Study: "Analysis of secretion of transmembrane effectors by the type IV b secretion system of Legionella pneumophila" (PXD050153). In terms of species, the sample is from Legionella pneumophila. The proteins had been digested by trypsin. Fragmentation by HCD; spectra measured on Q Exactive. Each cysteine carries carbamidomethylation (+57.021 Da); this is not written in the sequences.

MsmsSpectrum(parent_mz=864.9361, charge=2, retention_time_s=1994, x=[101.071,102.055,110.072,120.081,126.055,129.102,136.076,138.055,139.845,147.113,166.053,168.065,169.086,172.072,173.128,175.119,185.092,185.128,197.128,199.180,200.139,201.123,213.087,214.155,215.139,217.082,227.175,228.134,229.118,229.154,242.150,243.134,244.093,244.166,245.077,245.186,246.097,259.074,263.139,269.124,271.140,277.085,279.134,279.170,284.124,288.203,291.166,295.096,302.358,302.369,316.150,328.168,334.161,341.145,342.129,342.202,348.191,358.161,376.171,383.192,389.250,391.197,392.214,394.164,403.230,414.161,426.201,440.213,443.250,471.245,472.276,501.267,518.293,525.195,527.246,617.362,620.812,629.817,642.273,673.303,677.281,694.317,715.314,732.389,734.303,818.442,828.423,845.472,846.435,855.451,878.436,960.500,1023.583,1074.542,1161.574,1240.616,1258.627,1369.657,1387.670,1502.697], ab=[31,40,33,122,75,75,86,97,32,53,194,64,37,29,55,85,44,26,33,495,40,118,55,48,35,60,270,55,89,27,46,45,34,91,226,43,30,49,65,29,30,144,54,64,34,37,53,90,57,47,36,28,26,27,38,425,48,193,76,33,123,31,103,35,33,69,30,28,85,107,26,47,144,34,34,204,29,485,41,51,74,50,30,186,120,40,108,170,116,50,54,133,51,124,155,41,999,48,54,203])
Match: LLDEPSNDLDVETLR
How sure: 99%
Modified residues: none
Molecular formula: C73H121N19O29
Bonds covered: 13 of 14
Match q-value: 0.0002
Protein match: Energy-dependent translational throttle protein EttA (ettA, A0A378K2R6)
Protein's organism: Legionella pneumophila
Observed mass: 1727.858 Da
Cleavage: one end was not made by the enzyme
Stretches of unproven order: none
Peak labels:
102.055: Imm-E
175.119: y1
185.092: int(PS)
197.128: int(TL-H2O)
199.180: a2
201.123: int(LD-CO)
215.139: int(TL)
217.082: int(DE-CO)
227.175: b2
229.118: int(LD)
245.077: int(DE)
288.203: y2
342.129: int(DEP)
342.202: b3
358.161: int(LDE)
389.250: y3
414.161: int(PSND)
443.250: a4
471.245: b4
501.267: y4-NH3
518.293: y4
527.246: int(PSNDL)
617.362: y5
620.812: y11-H2O²⁺
629.817: y11²⁺
642.273: int(PSNDLD)
732.389: y6
845.472: y7
960.500: y8
1074.542: y9
1161.574: y10
1240.616: y11-H2O
1258.627: y11
1369.657: y12-H2O
1387.670: y12
1502.697: y13